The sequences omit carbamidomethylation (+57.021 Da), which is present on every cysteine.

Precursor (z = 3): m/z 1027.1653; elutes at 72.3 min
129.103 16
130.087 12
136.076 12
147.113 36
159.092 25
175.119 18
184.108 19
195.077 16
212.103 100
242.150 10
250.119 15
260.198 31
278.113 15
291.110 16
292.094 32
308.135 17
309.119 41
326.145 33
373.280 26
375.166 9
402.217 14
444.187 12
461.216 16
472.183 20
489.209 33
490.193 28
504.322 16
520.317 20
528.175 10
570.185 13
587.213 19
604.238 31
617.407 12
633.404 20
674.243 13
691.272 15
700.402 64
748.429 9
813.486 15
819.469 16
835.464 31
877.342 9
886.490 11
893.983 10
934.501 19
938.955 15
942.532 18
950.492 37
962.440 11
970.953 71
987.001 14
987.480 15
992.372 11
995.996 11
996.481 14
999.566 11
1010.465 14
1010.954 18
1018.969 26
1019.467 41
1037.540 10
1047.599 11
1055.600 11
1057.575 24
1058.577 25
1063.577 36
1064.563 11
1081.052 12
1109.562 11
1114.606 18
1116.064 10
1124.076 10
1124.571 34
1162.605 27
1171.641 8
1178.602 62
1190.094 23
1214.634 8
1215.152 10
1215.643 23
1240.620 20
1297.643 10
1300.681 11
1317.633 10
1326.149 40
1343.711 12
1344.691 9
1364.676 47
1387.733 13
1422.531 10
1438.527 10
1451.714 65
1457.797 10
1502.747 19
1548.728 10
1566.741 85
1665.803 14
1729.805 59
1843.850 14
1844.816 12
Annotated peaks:
* 159.092 = imm(W)
* 175.119 = y1
* 700.402 = y6
* 813.486 = y7
* 942.532 = y8
* 1055.600 = y9
* 1124.076 = y20^2
* 1215.643 = y10
* 1343.711 = y11
Peptide: VSGWGNTMSSTADSNKLQCLEIPILSDR
Assignment confidence: fairly confident
Alternative assignments: nothing close
Modifications: only the fixed ones
Chemical formula: C129H211N37O46S2
Theoretical neutral mass: 3078.4750 Da
Error: -0.3 ppm
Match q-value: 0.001
Stretches of unproven order: V1-M8, S9-L17, P23-D27
Probable second peptide in the scan: NPNYDSWDLDSDIM(ox)LIK/2 at m/z 1027.97, with y1 147.113, b2 212.103, y2 260.198, b3 326.145, y3 373.280, b4 489.209, y4 520.317, b5 604.238, y5 633.404, b6 691.272, y6 748.429, y7 835.464, y8 950.492, b8 992.372, y9 1063.577, y10 1178.602, y11 1364.676, y12 1451.714, y13 1566.741, y14 1729.805, y15 1843.850

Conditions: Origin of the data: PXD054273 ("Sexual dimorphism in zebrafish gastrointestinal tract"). Organism(s): Danio rerio. Recorded for this sample: material: gastrointestinal tract. The proteins were cleaved with trypsin. The spectra come from Q Exactive HF, and fragmentation was by HCD.